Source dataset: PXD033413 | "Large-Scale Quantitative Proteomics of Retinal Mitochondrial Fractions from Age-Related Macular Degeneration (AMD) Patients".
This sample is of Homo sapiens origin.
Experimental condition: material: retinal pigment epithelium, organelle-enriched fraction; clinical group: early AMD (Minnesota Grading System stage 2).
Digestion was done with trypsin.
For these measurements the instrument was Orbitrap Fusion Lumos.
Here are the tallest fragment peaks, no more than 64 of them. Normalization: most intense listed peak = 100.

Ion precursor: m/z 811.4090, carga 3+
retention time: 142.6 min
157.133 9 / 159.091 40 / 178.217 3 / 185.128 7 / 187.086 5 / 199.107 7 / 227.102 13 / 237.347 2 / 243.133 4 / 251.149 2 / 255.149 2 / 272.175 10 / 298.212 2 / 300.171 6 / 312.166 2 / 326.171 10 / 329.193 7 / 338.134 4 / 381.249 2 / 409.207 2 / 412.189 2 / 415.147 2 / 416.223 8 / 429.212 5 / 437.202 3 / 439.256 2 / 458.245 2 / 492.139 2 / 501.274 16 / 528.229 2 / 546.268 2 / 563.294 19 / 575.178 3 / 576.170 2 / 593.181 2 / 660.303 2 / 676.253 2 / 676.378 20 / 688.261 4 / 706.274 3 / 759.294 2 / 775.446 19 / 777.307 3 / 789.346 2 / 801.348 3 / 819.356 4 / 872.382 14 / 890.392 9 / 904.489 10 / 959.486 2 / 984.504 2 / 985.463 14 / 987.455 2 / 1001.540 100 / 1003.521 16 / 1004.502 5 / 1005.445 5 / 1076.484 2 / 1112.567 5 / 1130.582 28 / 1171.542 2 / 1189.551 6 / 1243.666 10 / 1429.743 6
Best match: AILC(+57.02)SDETIWLEPEVLFSGPR
Match confidence: 99%
Modifications: carbamidomethylation on C4
Chemical formula: C110H170N26O34S
Monoisotopic mass: 2431.2093 Da
Mass error: -1.7 ppm
Matched intensity: 82%
Taxon: Homo sapiens
Neutral mass: 2431.205 Da
Peptide ends: one end was not made by the enzyme
Residues whose order the peaks leave open: A1-I2, S5-D6, P20-R21
Interpreted peaks: {"y9": 1001.540, "W immonium": 159.091, "y10": 1130.582, "y6": 676.378, "y5": 563.294, "y7": 775.446, "y9^2": 501.274, "b8-H2O": 872.382, "b9-H2O": 985.463, "int EP": 227.102, "y8": 904.489, "int PEV": 326.171, "y11": 1243.666, "y2": 272.175, "b8": 890.392, "a2": 157.133, "y4": 416.223, "int EP-CO": 199.107, "y3": 329.193, "b2": 185.128, "b10": 1189.551, "int IW": 300.171, "y12": 1429.743, "y10-H2O": 1112.567, "int WLE": 429.212, "int LE": 243.133, "b10-H2O": 1171.542, "b3": 298.212, "b6": 660.303, "int C(+57.02)SDE": 492.139, "y5-NH3": 546.268, "b4": 458.245, "int PEVL": 439.256, "b7": 789.346, "y3-NH3": 312.166}